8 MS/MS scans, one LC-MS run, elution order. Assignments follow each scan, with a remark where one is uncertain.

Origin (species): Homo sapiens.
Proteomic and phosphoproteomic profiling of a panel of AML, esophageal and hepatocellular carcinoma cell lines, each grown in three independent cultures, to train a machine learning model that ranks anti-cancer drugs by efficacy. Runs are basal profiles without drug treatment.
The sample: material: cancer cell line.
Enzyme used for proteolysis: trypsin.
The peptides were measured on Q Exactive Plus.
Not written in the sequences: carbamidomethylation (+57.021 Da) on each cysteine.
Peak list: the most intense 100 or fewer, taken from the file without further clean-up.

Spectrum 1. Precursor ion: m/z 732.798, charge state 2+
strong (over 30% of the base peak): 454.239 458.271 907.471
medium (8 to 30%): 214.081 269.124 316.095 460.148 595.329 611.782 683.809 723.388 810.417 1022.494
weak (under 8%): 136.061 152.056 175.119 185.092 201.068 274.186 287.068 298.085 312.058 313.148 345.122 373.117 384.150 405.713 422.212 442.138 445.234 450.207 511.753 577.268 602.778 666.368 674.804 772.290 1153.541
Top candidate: SGS[Phospho]MDPSGAHPSVR, highly likely
Calculated mass: 1463.5864 Da
From protein: KH domain-containing, RNA-binding, signal transduction-associated protein 1 (KHDRBS1, Q07666)
Taxon: Homo sapiens
Order taken from the database: S1-S3, P11-S12
Interpreted peaks: 175.119 is y1+; 185.092 is internal PS; 214.081 is b3-H3PO4+; 274.186 is y2+; 312.058 is b3+; 313.148 is internal PSGA; 345.122 is b4-H3PO4+; 405.713 is y8++; 445.234 is y9-H2O++; 450.207 is internal PSGAH; 454.239 is y9++; 458.271 is y4+; 460.148 is b5-H3PO4+; 511.753 is y10++; 577.268 is y11++; 595.329 is y5+; 611.782 is y12-H3PO4++; 666.368 is y6+; 683.809 is precursor-H3PO4++; 723.388 is y7+; 772.290 is b9-H3PO4+; 810.417 is y8+; 907.471 is y9+; 1022.494 is y10+; 1153.541 is y11+

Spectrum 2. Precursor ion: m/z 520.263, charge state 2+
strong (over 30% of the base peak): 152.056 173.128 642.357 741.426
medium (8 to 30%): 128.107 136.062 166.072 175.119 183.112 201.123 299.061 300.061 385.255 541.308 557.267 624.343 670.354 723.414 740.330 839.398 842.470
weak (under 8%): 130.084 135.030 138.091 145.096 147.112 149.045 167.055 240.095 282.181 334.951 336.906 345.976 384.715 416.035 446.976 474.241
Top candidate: VTVTSS[Phospho]PIR, more likely than not; alternatively VTVTS[Phospho]SPIR, less likely
From protein: Golgin-45 (BLZF1, Q9H2G9)
Taxon: Homo sapiens
Interpreted peaks (first sequence): 173.128 is a2+; 175.119 is y1+; 183.112 is b2-H2O+; 201.123 is b2+; 282.181 is b3-H2O+; 385.255 is y3+; 541.308 is y5-H3PO4+; 642.357 is y6-H3PO4+; 740.330 is y6+; 741.426 is y7-H3PO4+; 839.398 is y7+; 842.470 is y8-H3PO4+

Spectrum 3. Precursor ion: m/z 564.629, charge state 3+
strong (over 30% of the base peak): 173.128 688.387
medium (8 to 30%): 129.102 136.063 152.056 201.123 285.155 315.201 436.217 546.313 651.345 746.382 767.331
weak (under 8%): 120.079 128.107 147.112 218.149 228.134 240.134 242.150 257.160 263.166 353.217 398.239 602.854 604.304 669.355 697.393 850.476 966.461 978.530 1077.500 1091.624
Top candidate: SLGNILQAKPTSS[Phospho]PAK, about even; alternatively SLGNILQAKPTS[Phospho]SPAK, less likely; alternatively SLGNILQAKPT[Phospho]SSPAK, less likely
From protein: Treacle protein (TCOF1, Q13428)
Taxon: Homo sapiens
Interpreted peaks (first sequence): 129.102 is y1-H2O+; 147.112 is y1+; 173.128 is a2+; 201.123 is b2+; 218.149 is y2+; 228.134 is internal NI; 240.134 is b3-H2O+; 242.150 is internal LQ; 285.155 is internal LGN; 315.201 is y3+; 398.239 is internal LGNI; 604.304 is y11++; 669.355 is y7-H3PO4+; 697.393 is y14-H3PO4++; 746.382 is y14++; 767.331 is y7+; 966.461 is y9+; 1077.500 is y10-NH3+

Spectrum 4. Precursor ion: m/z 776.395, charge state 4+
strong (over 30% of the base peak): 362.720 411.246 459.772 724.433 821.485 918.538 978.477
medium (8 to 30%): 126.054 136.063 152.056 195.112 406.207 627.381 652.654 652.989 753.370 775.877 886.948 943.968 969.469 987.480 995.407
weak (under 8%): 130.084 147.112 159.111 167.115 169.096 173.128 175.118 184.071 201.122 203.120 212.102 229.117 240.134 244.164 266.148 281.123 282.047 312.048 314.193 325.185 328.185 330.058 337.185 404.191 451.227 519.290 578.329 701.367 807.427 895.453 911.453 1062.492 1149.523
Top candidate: NS[Phospho]PGLGSLVSPHGPHMPPAASIPPPPGLGGVK, highly likely
Calculated mass: 3101.5522 Da
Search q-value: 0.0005
From protein: RING finger protein 214 (RNF214, Q8ND24)
Taxon: Homo sapiens
Order taken from the database: N1-S2, P3-I22, P26-V31
Interpreted peaks: 130.084 is y1-NH3+; 147.112 is y1+; 167.115 is internal PP-CO; 169.096 is internal PA; 173.128 is internal SL-CO; 184.071 is b2-H3PO4+; 195.112 is internal PP; 201.122 is internal SL; 240.134 is internal PAA; 266.148 is internal PPA; 281.123 is b3-H3PO4+; 282.047 is b2+; 314.193 is y7++; 325.185 is internal PGLG; 337.185 is internal PPAA; 362.720 is y8++; 411.246 is y9++; 451.227 is b5-H3PO4+; 459.772 is y10++; 519.290 is internal PPPGLG; 627.381 is y7+; 724.433 is y8+; 807.427 is b9-H3PO4+; 821.485 is y9+; 918.538 is y10+; 943.968 is b20-H3PO4++; 987.480 is b21-H3PO4++

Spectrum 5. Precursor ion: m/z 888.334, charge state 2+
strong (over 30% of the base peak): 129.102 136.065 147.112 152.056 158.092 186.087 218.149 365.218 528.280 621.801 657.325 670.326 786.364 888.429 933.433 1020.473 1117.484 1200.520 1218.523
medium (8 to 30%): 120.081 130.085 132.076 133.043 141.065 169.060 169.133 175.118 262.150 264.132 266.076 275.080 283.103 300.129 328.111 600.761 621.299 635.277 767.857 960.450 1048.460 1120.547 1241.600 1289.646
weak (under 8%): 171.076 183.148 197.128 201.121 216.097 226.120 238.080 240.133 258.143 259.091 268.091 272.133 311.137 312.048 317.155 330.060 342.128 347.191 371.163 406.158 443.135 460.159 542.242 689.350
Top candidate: NANCTS[Phospho]DFEEYFAK, highly likely
Calculated mass: 1774.6546 Da
From protein: Zinc finger E-box-binding homeobox 2 (ZEB2, O60315)
Taxon: Homo sapiens
Order taken from the database: N1-A2, T5-S6
Interpreted peaks: 120.081 is F immonium; 129.102 is y1-H2O+; 130.085 is y1-NH3+; 133.043 is C(cam) immonium; 147.112 is y1+; 158.092 is a2+; 169.060 is b2-NH3+; 186.087 is b2+; 201.121 is y2-NH3+; 218.149 is y2+; 259.091 is internal EE; 272.133 is a3+; 275.080 is internal NC; 283.103 is b3-NH3+; 300.129 is b3+; 311.137 is internal YF; 365.218 is y3+; 406.158 is internal FEE; 443.135 is b4-NH3+; 460.159 is b4+; 528.280 is y4+; 657.325 is y5+; 786.364 is y6+; 933.433 is y7+; 1048.460 is y8+; 1117.484 is y9-H3PO4+; 1218.523 is y10-H3PO4+

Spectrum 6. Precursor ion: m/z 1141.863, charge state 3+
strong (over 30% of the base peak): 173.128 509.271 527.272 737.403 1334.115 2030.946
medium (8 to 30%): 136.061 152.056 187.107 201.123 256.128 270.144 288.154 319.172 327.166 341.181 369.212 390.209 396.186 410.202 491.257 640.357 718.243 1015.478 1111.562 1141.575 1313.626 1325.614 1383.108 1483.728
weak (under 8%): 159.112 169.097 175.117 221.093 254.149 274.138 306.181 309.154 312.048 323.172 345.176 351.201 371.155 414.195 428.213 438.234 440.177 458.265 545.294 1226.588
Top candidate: SISVSALPASDS[Phospho]PTPSFSEGLSDTCIPLHASGR, about even; alternatively SISVSALPASDSPT[Phospho]PSFSEGLSDTCIPLHASGR, less likely; alternatively SISVSALPAS[Phospho]DSPTPSFSEGLSDTCIPLHASGR, less likely
Interpreted peaks (first sequence): 159.112 is internal SV-CO; 169.097 is internal PA; 173.128 is a2+; 175.117 is y1+; 187.107 is internal SV; 201.123 is b2+; 256.128 is internal PAS; 270.144 is b3-H2O+; 274.138 is internal SVS; 288.154 is b3+; 319.172 is y3+; 345.176 is internal SVSA; 369.212 is y7++; 371.155 is internal PASD; 390.209 is y4+; 527.272 is y5+; 545.294 is b6+; 640.357 is y6+; 737.403 is y7+; 1111.562 is y10+; 1226.588 is y11+; 1313.626 is y12+; 1483.728 is y14+; 2030.946 is y19+

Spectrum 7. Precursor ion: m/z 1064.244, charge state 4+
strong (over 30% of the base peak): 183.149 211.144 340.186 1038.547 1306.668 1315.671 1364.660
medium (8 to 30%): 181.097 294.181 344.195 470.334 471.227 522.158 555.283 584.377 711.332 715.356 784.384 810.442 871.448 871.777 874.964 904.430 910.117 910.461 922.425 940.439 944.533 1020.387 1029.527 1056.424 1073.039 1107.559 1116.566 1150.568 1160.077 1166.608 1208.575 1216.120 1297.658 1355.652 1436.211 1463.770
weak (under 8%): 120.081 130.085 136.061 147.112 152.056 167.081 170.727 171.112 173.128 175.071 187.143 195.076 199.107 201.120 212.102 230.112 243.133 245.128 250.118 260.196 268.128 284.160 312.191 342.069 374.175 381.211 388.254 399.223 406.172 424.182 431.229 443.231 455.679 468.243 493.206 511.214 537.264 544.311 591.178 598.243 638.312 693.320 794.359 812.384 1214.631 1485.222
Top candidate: SSS[Phospho]PTSSLTQPIEMPTLSSS[Phospho]PTEERPTVGPGQQDNPLLK, more likely than not
Interpreted peaks: 130.085 is y1-NH3+; 147.112 is y1+; 171.112 is internal PT-CO; 175.071 is b2+; 181.097 is internal PT-H2O; 183.149 is internal PI-CO; 187.143 is y3++; 199.107 is internal PT; 211.144 is internal PI; 212.102 is internal NP; 230.112 is internal TQ; 243.133 is internal IE; 260.196 is y2+; 294.181 is internal PTL-H2O; 312.191 is internal PTL; 340.186 is internal PIE; 342.069 is b3+; 374.175 is internal IEM; 399.223 is internal PTLS; 443.231 is internal MPTL; 468.243 is internal QPIE; 470.334 is y4+; 471.227 is internal PIEM; 522.158 is b5-H2O+; 584.377 is y5+; 810.442 is y15++; 874.964 is y16++; 910.117 is y25+++; 1029.527 is y19-H2O++; 1038.547 is y19++; 1056.424 is b10+; 1073.039 is y20-H3PO4++; 1116.566 is y21-H3PO4++; 1160.077 is y22-H3PO4++; 1166.608 is y11+; 1315.671 is y25-H3PO4++; 1355.652 is y25-H2O++; 1364.660 is y25++; 1463.770 is y14+

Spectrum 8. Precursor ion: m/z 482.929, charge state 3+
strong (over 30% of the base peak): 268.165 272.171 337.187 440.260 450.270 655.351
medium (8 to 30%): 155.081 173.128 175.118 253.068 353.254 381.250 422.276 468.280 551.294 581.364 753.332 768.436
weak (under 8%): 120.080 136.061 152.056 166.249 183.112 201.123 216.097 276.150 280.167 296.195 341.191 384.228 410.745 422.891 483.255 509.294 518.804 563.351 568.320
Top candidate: LSLPGLLSQVS[Phospho]PR, almost certain
Calculated mass: 1445.7643 Da
From protein: Alsin (ALS2, Q96Q42)
Taxon: Homo sapiens
Order taken from the database: L1-S2, L3-G5, S8-S11
Interpreted peaks: 155.081 is internal PG; 173.128 is a2+; 175.118 is y1+; 183.112 is b2-H2O+; 201.123 is b2+; 216.097 is internal SQ; 268.165 is internal LPG; 272.171 is y2+; 296.195 is b3-H2O+; 341.191 is y3-H3PO4+; 381.250 is internal LPGL; 440.260 is y4-H3PO4+; 450.270 is precursor-H3PO4+++; 468.280 is b5+; 563.351 is b6-H2O+; 568.320 is y5-H3PO4+; 581.364 is b6+; 655.351 is y6-H3PO4+; 753.332 is y6+; 768.436 is y7-H3PO4+